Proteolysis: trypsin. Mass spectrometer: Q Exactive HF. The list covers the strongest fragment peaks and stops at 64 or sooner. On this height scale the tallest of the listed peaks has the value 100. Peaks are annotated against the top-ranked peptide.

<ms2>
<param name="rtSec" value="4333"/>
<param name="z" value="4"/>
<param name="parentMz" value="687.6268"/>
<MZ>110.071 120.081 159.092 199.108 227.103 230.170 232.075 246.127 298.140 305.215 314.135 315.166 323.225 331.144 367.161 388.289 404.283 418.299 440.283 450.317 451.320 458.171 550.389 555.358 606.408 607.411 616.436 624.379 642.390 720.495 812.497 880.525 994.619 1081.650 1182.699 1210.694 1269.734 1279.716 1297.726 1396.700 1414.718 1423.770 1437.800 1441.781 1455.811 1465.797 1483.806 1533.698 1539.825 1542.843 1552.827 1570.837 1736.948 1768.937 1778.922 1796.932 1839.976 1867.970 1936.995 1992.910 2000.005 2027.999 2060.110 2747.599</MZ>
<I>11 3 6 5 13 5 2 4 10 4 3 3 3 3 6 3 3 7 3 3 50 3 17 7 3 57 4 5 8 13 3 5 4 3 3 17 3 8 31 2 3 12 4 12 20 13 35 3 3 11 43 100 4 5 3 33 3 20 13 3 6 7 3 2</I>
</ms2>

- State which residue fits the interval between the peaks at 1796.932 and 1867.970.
  They sit 71.038 apart, and that matches alanine (A) (residue mass 71.037).

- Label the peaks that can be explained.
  {"451.320": "y1", "550.389": "y2", "607.411": "y3", "720.495": "y4", "880.525": "y5", "994.619": "b3", "1081.650": "b4", "1210.694": "b5", "1297.726": "b6", "1483.806": "b7", "1570.837": "b8", "1796.932": "b10", "1867.970": "b11", "2027.999": "b12", "1279.716": "b6-H2O", "1465.797": "b7-H2O", "1552.827": "b8-H2O", "1778.922": "b10-H2O", "1182.699": "a5", "1269.734": "a6", "1455.811": "a7", "1542.843": "a8", "1768.937": "a10", "1839.976": "a11", "2000.005": "a12", "199.108": "internal-PE-CO", "227.103": "internal-PE", "232.075": "internal-AC[+57.0215]", "298.140": "internal-PEA", "314.135": "internal-SPE", "331.144": "internal-C[+57.0215]LG", "458.171": "internal-PEAC[+57.0215]", "159.092": "immonium W", "305.215": "tag ion"}

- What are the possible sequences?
  1) [+304.2071]-K[+304.2071]QESESWSPEAC[+57.0215]LGVK[+304.2071]	99%

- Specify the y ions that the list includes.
  y1, y2, y3, y4 and y5.

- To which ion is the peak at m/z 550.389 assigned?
  m/z 550.389 is assigned as y2, that is, the last 2 residues (VK), charge 1+.

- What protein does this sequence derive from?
  RAB guanine nucleotide exchange factor 1 (Rabgef1, A0A8I6ABA8), residues 417 to 432.